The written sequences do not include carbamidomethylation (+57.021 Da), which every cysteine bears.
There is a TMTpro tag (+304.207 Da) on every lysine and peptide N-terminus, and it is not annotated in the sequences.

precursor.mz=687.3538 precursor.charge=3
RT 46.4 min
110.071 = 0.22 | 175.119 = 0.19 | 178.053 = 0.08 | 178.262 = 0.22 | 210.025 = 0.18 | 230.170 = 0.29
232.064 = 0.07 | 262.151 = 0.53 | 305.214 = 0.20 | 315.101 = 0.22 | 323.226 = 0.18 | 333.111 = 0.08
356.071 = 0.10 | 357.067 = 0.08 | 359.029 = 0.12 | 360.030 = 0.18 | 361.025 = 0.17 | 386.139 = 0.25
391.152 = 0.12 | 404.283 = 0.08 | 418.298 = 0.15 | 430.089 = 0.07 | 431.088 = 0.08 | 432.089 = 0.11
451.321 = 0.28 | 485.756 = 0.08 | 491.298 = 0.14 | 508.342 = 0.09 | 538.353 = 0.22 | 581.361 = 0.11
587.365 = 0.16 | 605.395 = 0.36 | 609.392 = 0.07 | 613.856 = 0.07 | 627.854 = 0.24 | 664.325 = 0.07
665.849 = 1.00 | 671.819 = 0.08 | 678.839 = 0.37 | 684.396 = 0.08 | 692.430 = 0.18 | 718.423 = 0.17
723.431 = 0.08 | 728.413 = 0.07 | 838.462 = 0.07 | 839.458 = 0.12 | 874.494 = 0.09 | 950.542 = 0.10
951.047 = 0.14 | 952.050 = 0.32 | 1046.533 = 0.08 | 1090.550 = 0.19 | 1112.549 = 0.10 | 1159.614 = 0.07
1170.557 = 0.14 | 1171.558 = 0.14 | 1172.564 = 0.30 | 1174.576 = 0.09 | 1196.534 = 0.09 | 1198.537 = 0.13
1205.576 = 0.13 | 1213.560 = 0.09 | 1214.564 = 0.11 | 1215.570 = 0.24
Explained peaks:
175.12: y1
664.33: y6
1090.55: y10
1205.58: y11
671.82: y12(2+)
418.30: b1
581.36: b2
718.42: b3
485.76: b5(2+)
110.07: imm. H
305.21: whole tag
Sequence: LYHHN[Deamidated]NAQLGMAVMR
ID confidence: 80%
Observed mass: 2059.040 Da

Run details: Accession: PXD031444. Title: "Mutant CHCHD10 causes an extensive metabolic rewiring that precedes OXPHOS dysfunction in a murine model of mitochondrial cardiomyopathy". The sample analysed here came from Mus musculus. Sample details: material: heart. The protease here was trypsin. Recorded with HCD fragmentation (instrument: Orbitrap Fusion Lumos).